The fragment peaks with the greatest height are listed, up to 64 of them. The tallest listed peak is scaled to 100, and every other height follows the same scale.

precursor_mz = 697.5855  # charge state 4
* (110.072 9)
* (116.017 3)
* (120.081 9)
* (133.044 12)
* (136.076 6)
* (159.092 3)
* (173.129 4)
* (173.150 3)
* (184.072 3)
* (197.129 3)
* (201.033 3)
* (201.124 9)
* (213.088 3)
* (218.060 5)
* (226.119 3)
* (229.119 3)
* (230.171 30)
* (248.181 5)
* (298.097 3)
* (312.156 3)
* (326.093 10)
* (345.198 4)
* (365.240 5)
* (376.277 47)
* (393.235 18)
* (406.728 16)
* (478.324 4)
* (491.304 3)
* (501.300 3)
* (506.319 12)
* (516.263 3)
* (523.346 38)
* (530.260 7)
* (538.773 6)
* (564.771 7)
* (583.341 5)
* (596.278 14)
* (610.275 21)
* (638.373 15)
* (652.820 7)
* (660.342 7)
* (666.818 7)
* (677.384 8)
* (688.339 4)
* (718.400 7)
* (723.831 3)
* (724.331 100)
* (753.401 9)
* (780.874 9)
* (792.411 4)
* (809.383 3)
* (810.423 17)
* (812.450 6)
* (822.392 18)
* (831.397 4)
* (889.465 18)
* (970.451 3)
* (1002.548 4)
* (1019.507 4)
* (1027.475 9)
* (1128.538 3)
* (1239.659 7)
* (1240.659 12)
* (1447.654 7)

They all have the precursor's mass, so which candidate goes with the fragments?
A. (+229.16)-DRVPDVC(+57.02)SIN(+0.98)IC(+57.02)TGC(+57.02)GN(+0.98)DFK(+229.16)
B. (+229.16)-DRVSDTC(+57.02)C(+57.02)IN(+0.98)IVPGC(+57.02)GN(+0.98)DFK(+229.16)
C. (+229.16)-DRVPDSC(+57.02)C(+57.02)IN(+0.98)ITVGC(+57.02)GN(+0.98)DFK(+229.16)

Candidate C, (+229.16)-DRVPDSC(+57.02)C(+57.02)IN(+0.98)ITVGC(+57.02)GN(+0.98)DFK(+229.16). Matching b and y ions: 13 for A, 9 for B and 18 for C.

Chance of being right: 0.99
Interpreted peaks: 120.08 Imm-F; 133.04 Imm-C(cam); 173.13 TV-CO internal; 197.13 VP internal; 201.12 TV internal; 213.09 PD internal; 218.06 GC(+57.02) internal; 229.12 IN(+0.98) internal; 230.17 whole tag; 312.16 VPD internal; 345.20 b1; 376.28 y1; 406.73 b5++; 501.30 b2; 506.32 y2-NH3; 523.35 y2; 530.26 b7++; 583.34 b3-NH3; 610.28 b8++; 638.37 y3; 666.82 b9++; 724.33 b10++; 753.40 y4; 780.87 b11++; 792.41 y5-H2O; 810.42 y5; 812.45 b5; 822.39 b12-H2O++; 831.40 b12++; 970.45 y6; 1027.48 y7; 1447.65 b10